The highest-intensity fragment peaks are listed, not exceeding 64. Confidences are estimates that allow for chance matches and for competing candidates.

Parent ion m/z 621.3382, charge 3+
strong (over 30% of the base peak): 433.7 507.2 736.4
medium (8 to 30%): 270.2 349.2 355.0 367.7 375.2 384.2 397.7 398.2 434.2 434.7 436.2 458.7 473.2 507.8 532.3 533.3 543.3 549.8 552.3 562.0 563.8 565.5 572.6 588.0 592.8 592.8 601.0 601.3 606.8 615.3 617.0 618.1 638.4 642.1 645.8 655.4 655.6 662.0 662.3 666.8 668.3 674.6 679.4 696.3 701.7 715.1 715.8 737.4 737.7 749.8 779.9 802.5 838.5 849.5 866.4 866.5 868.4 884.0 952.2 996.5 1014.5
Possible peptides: {"HARLAM(+15.99)VAFLGFATAAAK": "99%"}
Chemical formula: C85H136N24O21S
Theoretical neutral mass: 1861.0033 Da
Precursor mass error: -5.6 ppm
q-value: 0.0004
Source protein: Chloroplast light-harvesting protein CP29 Lhcb4 (A4QPH7)
Position in protein: 228-245
Fragment assignments: 532.3 -> y6 | 679.4 -> y7 | 736.4 -> y8 | 849.5 -> y9 | 996.5 -> y10 | 696.3 -> b6 | 398.2 -> b7²⁺ | 866.4 -> b8 | 433.7 -> b8²⁺ | 507.2 -> b9²⁺ | 563.8 -> b10²⁺ | 662.3 -> y7-NH3 | 668.3 -> a6 | 838.5 -> a8 | 737.4 -> y8 M+1

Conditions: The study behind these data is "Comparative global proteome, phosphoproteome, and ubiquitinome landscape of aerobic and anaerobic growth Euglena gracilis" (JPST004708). Sample: Euglena gracilis. Sample details: strain: NIES-48; material: cells; treatment: aerobic; medium: nitrogen-free modified Cramer-Myers medium pH 3.5; extract: K-epsilon-GG ubiquitin remnant peptide enrichment; method: timsTOF HT, 60 min gradient, DDA. For digestion, trypsin was used. MS2 resolution: low (0.5 m/z tolerance).